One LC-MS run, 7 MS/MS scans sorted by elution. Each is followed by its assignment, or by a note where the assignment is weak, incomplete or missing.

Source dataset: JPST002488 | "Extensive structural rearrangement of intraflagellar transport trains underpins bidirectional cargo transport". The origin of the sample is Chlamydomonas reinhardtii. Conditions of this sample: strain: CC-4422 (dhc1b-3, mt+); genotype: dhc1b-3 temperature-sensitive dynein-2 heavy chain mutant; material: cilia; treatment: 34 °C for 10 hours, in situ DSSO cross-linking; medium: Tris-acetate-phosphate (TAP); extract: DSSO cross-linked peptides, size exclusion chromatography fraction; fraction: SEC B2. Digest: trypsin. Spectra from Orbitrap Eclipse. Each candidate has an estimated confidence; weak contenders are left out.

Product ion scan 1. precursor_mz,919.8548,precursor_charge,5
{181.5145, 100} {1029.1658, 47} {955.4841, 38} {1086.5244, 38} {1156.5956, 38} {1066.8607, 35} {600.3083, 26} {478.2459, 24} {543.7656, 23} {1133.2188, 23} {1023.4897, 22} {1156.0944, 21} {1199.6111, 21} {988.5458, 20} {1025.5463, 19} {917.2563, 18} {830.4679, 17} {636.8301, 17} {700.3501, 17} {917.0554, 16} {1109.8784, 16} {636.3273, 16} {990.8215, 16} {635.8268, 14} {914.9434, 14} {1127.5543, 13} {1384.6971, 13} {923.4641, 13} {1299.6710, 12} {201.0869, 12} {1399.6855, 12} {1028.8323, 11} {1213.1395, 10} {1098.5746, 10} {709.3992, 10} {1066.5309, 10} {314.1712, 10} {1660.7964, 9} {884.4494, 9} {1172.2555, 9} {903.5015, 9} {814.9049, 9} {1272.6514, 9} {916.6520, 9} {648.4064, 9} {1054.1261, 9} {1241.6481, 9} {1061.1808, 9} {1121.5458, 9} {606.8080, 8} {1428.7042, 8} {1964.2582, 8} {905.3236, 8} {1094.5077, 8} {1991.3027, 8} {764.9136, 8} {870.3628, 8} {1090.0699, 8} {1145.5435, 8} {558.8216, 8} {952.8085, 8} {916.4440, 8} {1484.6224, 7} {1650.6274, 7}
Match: VRQEELEAMIAEIDNSGDGNIDFNEFLQVMAKPQDLPYKK 90%
Modifications: none
Bonds covered: 14 of 39
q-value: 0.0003
Taxon: Chlamydomonas reinhardtii
Measured neutral mass: 4594.238 Da
Assigned peaks:
| m/z | ion |
|---|---|
| 648.41 | y5 |
| 988.55 | y8 +PQD |
| 558.82 | y9++ +K |
| 709.40 | y12++ +VMA |
| 903.50 | y15++ +FLQ |
| 1098.57 | y18++ +FNE |
| 1156.09 | y19++ +D |
| 884.45 | b7 |
| 955.48 | b8 +A |
| 478.25 | b8++ |
| 1086.52 | b9 +M |
| 543.77 | b9++ |
| 1199.61 | b10 +I |
| 600.31 | b10++ |
| 635.83 | b11++ +A |
| 1399.69 | b12 +E |
| 700.35 | b12++ |
| 914.94 | b16++ |
| 764.91 | y13-NH3++ |
| 1090.07 | y18-NH3++ |
| 916.44 | precursor-NH3^5 |
| 314.17 | LEA internal |
| 636.33 | b11++ M+1 |
| 636.83 | b11++ M+2 |
| 916.65 | precursor-NH3^5 M+1 |
| 1156.60 | y19++ M+1 |

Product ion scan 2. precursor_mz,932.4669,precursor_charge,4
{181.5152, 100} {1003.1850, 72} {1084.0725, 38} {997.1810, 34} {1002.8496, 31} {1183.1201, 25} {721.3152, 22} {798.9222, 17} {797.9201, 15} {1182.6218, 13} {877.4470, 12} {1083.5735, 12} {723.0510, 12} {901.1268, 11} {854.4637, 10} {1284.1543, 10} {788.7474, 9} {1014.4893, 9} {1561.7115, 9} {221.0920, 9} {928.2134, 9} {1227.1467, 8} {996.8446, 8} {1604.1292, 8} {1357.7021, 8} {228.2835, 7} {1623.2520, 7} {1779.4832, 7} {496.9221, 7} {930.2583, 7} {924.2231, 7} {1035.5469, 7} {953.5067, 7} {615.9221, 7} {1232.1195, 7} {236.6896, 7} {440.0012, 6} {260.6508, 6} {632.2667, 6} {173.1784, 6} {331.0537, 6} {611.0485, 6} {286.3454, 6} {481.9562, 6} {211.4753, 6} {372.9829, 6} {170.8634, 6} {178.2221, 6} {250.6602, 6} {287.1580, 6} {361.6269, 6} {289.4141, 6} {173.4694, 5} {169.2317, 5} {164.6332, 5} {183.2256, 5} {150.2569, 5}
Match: GYVGDSAAPPVFDSPTPFDVLGSGYQRPFELATLR 60%
Measured neutral mass: 3725.838 Da
Assigned peaks:
| m/z | ion |
|---|---|
| 797.92 | y14++ |
| 854.46 | y15++ +L |
| 1083.57 | y19++ |
| 1182.62 | y21++ +PT |
| 788.75 | y21+++ |
| 1002.85 | y27+++ |
| 877.45 | y33++++ |
| 221.09 | b2 +GY |
| 721.32 | b8 |
| 1014.49 | b11 +PPV |
| 1561.71 | b16 |
| 632.27 | b7-H2O |
| 928.21 | precursor-NH3++++ |
| 1003.19 | y27+++ M+1 |
| 1183.12 | y21++ M+1 |

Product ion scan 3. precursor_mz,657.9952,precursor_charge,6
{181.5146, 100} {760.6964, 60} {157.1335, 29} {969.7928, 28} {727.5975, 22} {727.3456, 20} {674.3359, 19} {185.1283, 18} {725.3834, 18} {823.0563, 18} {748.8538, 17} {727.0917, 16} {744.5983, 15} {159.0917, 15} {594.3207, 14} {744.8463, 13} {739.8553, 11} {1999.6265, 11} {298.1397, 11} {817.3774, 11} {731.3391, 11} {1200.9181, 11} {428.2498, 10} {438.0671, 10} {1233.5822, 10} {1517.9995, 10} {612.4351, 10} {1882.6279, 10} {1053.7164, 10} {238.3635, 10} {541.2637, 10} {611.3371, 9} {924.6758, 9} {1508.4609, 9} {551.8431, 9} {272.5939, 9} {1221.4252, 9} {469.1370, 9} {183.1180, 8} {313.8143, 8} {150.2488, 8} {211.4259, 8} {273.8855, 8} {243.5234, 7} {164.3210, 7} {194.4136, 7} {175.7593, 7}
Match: AISGVPAEILSPENVWPNKDEFAMC(cam)LNSLGHMFIR 60%
Measured neutral mass: 3941.928 Da
Assigned peaks:
| m/z | ion |
|---|---|
| 594.32 | y10++ |
| 674.34 | y11++ +C(cam) |
| 739.86 | y12++ +M |
| 760.70 | y19+++ |
| 1233.58 | y20++ +W |
| 185.13 | b2 +AI |
| 428.25 | b5 +SGV |
| 725.38 | b8 +PAE |
| 731.34 | y12-NH3++ |
| 157.13 | a2 |
| 298.14 | PAE internal |
| 611.34 | PAEILS internal |
| 159.09 | imm. W |

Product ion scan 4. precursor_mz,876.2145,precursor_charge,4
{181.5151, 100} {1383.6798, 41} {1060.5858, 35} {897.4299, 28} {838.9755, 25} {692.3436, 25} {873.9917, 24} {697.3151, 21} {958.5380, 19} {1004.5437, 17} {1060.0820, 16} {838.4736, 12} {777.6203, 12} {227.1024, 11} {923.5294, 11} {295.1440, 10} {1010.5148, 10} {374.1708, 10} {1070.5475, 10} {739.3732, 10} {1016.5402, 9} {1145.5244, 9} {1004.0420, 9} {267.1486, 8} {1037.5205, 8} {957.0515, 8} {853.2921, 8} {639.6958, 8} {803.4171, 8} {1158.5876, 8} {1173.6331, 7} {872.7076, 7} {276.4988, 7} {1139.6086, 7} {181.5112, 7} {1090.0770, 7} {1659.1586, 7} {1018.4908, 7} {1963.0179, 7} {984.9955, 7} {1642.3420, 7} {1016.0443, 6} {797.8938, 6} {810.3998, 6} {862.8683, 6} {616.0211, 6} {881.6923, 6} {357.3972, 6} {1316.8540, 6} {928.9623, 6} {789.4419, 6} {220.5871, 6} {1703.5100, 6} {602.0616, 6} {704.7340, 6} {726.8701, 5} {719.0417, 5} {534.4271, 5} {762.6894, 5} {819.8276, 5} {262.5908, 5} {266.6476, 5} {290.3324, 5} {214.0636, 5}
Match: KVSAQFKDPLLTTFVAVC(cam)IPEFLSLYETER 90%
Modifications: carbamidomethylation on C18
Bonds covered: 8 of 29
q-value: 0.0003
Taxon: Chlamydomonas reinhardtii
Measured neutral mass: 3500.829 Da
Assigned peaks:
| m/z | ion |
|---|---|
| 697.32 | y5 |
| 810.40 | y6 +L |
| 897.43 | y7 +S |
| 1010.51 | y8 +L |
| 1383.68 | y11 +PEF |
| 692.34 | y11++ |
| 838.47 | b15++ |
| 873.99 | b16++ +A |
| 923.53 | b17++ +V |
| 616.02 | b17+++ |
| 1060.08 | b19++ +C(cam)I |
| 374.17 | PEF internal |
| 1060.59 | b19++ M+1 |

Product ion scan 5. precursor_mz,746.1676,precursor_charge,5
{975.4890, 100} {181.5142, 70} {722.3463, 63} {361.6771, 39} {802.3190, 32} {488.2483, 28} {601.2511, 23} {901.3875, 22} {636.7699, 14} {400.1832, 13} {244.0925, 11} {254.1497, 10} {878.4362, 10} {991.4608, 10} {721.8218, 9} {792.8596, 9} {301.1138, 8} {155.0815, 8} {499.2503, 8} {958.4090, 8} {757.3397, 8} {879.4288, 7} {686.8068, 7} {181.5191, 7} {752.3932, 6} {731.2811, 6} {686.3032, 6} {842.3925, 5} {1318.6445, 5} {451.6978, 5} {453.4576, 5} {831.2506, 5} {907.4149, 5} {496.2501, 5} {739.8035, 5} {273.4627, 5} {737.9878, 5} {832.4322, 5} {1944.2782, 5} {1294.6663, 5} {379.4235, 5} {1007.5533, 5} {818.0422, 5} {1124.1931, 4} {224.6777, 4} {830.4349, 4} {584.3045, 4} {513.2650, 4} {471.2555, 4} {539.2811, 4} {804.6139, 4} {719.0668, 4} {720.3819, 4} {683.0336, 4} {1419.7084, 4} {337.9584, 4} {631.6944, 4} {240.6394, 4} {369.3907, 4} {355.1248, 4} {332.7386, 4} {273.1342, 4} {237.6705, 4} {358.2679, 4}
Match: HMFEDAAVGNEAVAAAVESVAALGVQDVPGVPEASYR 90%
Modifications: none
Bonds covered: 15 of 36
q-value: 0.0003
Taxon: Chlamydomonas reinhardtii
Measured neutral mass: 3725.802 Da
Assigned peaks:
| m/z | ion |
|---|---|
| 496.25 | y4 |
| 722.35 | y6 +PE |
| 361.68 | y6++ |
| 878.44 | y8 +GV |
| 975.49 | y9 +P |
| 488.25 | y9++ |
| 731.28 | b6 |
| 802.32 | b7 +A |
| 901.39 | b8 +V |
| 958.41 | b9 +G |
| 601.25 | b11++ +NE |
| 636.77 | b12++ +A |
| 686.30 | b13++ +V |
| 721.82 | b14++ +A |
| 757.34 | b15++ +A |
| 792.86 | b16++ +A |
| 842.39 | b17++ +V |
| 155.08 | PG internal |
| 244.09 | NE internal |
| 254.15 | VPG internal |
| 301.11 | GNE internal |
| 400.18 | VGNE internal |
| 686.81 | b13++ M+1 |

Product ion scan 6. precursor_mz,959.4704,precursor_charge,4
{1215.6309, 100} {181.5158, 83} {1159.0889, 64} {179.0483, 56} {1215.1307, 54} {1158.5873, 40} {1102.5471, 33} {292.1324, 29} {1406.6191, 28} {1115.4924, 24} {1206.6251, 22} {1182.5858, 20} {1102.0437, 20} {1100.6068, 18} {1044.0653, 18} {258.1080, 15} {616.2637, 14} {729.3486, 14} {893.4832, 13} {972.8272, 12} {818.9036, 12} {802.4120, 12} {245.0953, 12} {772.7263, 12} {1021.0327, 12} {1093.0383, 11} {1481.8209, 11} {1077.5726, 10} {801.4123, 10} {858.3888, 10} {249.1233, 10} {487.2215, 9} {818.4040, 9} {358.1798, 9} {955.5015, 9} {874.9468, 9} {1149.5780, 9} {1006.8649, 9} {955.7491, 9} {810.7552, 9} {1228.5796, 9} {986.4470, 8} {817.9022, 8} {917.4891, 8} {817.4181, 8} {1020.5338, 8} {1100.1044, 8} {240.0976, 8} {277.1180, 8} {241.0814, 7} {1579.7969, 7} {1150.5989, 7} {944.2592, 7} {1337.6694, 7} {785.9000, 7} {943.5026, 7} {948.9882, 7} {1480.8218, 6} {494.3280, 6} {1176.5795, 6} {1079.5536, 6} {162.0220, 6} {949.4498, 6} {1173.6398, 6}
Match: EFLSQC(cam)LAPKPEARPTFTEIIPM(ox)LEELEQELC(cam) 90%
Modifications: carbamidomethylation on C6, oxidation on M23 and carbamidomethylation on C32
Bonds covered: 8 of 31
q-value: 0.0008
Taxon: Chlamydomonas reinhardtii
Measured neutral mass: 3833.852 Da
Assigned peaks:
| m/z | ion |
|---|---|
| 179.05 | y1 +C(cam) |
| 292.13 | y2 +L |
| 1406.62 | y11 |
| 1182.59 | y19++ |
| 277.12 | b2 +EF |
| 949.45 | b8 |
| 1102.04 | b19++ |
| 1158.59 | b20++ +I |
| 772.73 | b20+++ |
| 1215.13 | b21++ +I |
| 1093.04 | b19-H2O++ |
| 1149.58 | b20-H2O++ |
| 1206.63 | b21-NH3++ |
| 249.12 | a2 |
| 358.18 | IPM(ox) internal |
| 487.22 | PM(ox)LE internal |
| 616.26 | PM(ox)LEE internal |
| 729.35 | PM(ox)LEEL internal |
| 1102.55 | b19++ M+1 |
| 1159.09 | b20++ M+1 |
| 1215.63 | b21++ M+1 |

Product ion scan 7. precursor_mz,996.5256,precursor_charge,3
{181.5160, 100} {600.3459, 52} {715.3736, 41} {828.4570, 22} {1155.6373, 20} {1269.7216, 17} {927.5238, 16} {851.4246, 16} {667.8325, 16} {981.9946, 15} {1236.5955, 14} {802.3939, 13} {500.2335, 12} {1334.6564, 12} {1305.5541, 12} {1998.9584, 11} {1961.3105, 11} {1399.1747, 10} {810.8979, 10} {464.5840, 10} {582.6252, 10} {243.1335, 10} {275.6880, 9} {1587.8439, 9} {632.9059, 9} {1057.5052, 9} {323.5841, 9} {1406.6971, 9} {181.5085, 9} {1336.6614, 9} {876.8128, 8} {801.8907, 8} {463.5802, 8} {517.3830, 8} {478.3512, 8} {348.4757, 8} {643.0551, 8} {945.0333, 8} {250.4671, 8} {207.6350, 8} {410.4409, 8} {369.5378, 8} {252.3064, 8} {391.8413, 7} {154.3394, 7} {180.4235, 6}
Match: LEGAEPEGGAGGPLVAQSVLEVVLDPLTNR 90%
Modifications: none
Bonds covered: 8 of 29
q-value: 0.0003
Taxon: Chlamydomonas reinhardtii
Measured neutral mass: 2986.555 Da
Assigned peaks:
| m/z | ion |
|---|---|
| 600.35 | y5 |
| 715.37 | y6 +D |
| 828.46 | y7 +L |
| 927.52 | y8 +V |
| 1155.64 | y10 +EV |
| 243.13 | b2 +LE |
| 500.23 | b5 +GAE |
| 1334.66 | b15 |